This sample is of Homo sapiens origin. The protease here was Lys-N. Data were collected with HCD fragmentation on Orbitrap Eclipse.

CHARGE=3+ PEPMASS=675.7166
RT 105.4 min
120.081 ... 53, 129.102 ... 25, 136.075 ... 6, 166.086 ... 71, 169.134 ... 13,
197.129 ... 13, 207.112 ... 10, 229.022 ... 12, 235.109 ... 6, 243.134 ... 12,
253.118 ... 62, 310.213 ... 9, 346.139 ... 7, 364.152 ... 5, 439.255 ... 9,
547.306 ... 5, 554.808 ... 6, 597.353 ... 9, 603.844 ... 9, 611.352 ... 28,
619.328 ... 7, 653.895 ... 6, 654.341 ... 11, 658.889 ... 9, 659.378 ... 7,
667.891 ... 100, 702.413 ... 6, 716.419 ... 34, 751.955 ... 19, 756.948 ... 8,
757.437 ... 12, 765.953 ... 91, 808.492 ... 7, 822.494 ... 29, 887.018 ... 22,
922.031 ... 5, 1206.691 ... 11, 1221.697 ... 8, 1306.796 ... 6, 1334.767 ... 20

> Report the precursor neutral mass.
First m/z − 1.00728, then × 3: 2024.128 Da.

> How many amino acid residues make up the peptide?
The peptide is 18 residues long.

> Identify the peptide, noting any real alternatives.
1. KPALEDLRQGLLPVLESF (99%)

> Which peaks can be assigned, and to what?
ion	m/z
Imm-F	120.081
y(1)	166.086
b(4)-NH3++	197.129
y(2)-H2O	235.109
int LE	243.134
y(2)	253.118
int LPV	310.213
y(3)-H2O	364.152
int PVLE	439.255
b(10)++	554.808
b(11)++	611.352
b(6)	654.341
b(12)-H2O++	658.889
b(12)-NH3++	659.378
b(12)++	667.891
b(13)++	716.419
b(14)-H2O++	756.948
b(14)-NH3++	757.437
b(14)++	765.953
b(15)++	822.494
b(16)++	887.018
b(11)	1221.697
b(12)	1334.767

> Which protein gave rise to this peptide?
Apolipoprotein A-I (APOA1, P02647), residues 232 to 249.

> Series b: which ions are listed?
b6, b10, b11, b12, b13, b14, b15 and b16.